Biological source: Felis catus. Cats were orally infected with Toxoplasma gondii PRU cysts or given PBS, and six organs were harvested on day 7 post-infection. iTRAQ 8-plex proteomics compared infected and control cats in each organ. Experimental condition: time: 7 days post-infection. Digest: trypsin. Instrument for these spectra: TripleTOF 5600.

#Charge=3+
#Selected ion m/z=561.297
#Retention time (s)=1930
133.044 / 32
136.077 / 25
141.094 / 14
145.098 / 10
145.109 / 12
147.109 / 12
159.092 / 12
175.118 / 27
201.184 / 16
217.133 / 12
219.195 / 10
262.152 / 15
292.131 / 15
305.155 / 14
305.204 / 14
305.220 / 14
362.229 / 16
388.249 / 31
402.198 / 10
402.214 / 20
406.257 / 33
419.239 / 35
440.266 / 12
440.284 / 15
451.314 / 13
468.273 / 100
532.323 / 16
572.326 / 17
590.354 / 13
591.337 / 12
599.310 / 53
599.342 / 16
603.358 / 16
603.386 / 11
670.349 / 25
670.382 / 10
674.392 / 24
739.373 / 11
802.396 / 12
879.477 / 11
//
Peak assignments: y1 at 175.118, y3 at 419.239, y4 at 532.323, y5 at 603.358, y6 at 674.392, b1 at 406.257, y2-17 at 305.155, y3-17 at 402.214, b3-18 at 572.326
Proposed sequence: (itraq8)-TPSMGTEAAIPFR
Chance of being right: 99%
PTMs: an iTRAQ 8-plex tag on the N-terminus
Elemental formula: C67[13C]7H120N19[15N]O22S
Theoretical neutral mass: 1680.8812 Da
Matched intensity: 26%
Bond coverage: 6 of 12
Source protein: Mitochondrial poly(A) polymerase (MTPAP, A0ABI7XKH5)
Position in protein: 132-144
Species: Felis catus
Order not shown by the fragments: P2-E7, P11-F12